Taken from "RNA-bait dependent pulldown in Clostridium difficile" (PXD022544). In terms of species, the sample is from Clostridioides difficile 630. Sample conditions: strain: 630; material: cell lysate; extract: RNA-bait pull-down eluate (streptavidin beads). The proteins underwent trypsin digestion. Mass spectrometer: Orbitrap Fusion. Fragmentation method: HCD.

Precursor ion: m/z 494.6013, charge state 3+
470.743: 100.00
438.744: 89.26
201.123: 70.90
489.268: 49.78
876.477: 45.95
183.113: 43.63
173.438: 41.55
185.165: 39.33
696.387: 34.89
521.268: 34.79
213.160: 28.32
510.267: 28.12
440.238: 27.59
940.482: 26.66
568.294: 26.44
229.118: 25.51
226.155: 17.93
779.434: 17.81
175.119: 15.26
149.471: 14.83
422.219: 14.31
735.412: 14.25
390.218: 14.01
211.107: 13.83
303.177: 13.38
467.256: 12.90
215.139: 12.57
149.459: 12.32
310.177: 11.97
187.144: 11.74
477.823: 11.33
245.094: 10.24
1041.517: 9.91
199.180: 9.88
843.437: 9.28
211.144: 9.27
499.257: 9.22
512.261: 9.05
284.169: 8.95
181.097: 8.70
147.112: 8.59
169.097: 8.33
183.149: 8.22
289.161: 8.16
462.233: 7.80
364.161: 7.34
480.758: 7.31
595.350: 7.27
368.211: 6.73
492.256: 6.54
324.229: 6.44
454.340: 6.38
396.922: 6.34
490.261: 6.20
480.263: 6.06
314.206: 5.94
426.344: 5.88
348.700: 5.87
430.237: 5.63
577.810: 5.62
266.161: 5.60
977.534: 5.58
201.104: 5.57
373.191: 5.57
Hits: {"EVVITPM[Oxidation]KQHQR": 0.99}
Modified residues: oxidation on M7; Chemical formula: C63H108N20O19S; Calculated mass: 1480.7820 Da; Mass error: +0.0 ppm; Share of listed intensity explained: 60%; Backbone bonds with an ion: 10 of 11; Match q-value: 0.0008; From protein: Glycine--tRNA ligase beta subunit (glyS, Q182B8); Residues: 273-284; Species: Clostridioides difficile; Neutral mass: 1480.782 Da
Peak labels:
175.119: y1
201.123: a2
211.107: b2-H2O
229.118: b2
303.177: y2
310.177: b3-H2O
314.206: internal VIT
348.700: y5²⁺
373.191: internal PM[Oxidation]K
390.218: y6-CH4SO²⁺
422.219: y6²⁺
438.744: y7-CH4SO²⁺
440.238: y3
462.233: y7-NH3²⁺
470.743: y7²⁺
489.268: y8-CH4SO²⁺
512.261: y8-H2O²⁺
521.268: y8²⁺
568.294: y4
577.810: y9²⁺
696.387: y5
779.434: y6-CH4SO
843.437: y6
876.477: y7-CH4SO
940.482: y7
977.534: y8-CH4SO
1041.517: y8